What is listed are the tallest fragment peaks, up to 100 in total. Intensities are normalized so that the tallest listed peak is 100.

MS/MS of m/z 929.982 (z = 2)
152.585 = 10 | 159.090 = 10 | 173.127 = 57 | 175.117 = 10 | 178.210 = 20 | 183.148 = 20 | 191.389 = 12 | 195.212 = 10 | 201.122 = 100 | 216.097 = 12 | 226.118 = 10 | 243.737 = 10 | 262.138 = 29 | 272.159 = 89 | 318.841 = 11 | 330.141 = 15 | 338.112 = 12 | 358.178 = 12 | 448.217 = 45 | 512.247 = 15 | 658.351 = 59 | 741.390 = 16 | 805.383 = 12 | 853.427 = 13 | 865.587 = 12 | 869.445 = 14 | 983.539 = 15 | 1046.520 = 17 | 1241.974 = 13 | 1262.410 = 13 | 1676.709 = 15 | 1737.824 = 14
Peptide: SLAVTNNLIQM[Oxidation]PIWDK
Posterior probability: 90%
Modifications: oxidation on M11
Formula: C83H135N21O25S
Theoretical neutral mass: 1857.9659 Da
Matched intensity: 70%
Bond coverage: 7 of 15
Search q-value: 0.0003
Protein: 5-formyltetrahydrofolate cyclo-ligase (Fjoh_0724, A5FM16)
Residues whose order the peaks leave open: S1-L2, V4-L8, I9-Q10, P12-I13, D15-K16
Peak identities:
| m/z | ion |
|---|---|
| 159.090 | imm W |
| 173.127 | a2 |
| 201.122 | b2 |
| 216.097 | int TN |
| 262.138 | y2 |
| 272.159 | b3 |
| 330.141 | int TNN |
| 358.178 | int M[Oxidation]PI |
| 448.217 | y3 |
| 512.247 | int PIWD |
| 658.351 | y5 |
| 741.390 | y6-CH4SO |
| 805.383 | y6 |
| 869.445 | y7-CH4SO |
| 1046.520 | y8 |

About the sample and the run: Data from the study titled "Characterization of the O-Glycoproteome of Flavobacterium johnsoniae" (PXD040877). The material is from Flavobacterium johnsoniae UW101. The sample: strain: UW101; material: soluble fraction; extract: SDS-PAGE gel bands, trypsin digest. The peptides result from digestion with trypsin. The spectra were recorded on Orbitrap Fusion Lumos.